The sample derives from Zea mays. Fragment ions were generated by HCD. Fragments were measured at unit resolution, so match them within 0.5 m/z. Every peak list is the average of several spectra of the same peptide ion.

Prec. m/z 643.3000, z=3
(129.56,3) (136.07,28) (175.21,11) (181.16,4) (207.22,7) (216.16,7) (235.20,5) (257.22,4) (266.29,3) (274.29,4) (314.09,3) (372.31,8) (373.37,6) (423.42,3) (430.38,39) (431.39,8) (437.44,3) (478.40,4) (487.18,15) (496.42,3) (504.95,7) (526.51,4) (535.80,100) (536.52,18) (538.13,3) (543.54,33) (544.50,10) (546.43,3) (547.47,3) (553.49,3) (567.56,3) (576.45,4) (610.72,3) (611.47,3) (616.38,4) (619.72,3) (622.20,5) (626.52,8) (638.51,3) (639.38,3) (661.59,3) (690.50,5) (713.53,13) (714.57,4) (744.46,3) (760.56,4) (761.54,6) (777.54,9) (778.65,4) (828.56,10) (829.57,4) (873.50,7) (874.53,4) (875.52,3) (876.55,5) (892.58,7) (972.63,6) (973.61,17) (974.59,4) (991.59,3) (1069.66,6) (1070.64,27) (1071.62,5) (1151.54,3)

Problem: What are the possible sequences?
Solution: YAHKDEEYDSM(+15.99)LGVVR, 0.99

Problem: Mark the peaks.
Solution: y1+ at 175.21; y2+ at 274.29; y4+ at 430.38; y5+ at 543.54; y6+ at 690.50; y7+ at 777.54; y8+ at 892.58; b2+ at 235.20; b3+ at 372.31; b6+ at 744.46; b7+ at 873.50; b9+ at 1151.54; b9++ at 576.45; y2-NH3+ at 257.22; a2+ at 207.22; imm. Y at 136.07; y4+ M+1 at 431.39; y5+ M+1 at 544.50

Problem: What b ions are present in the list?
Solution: b2, b3, b6, b7 and b9.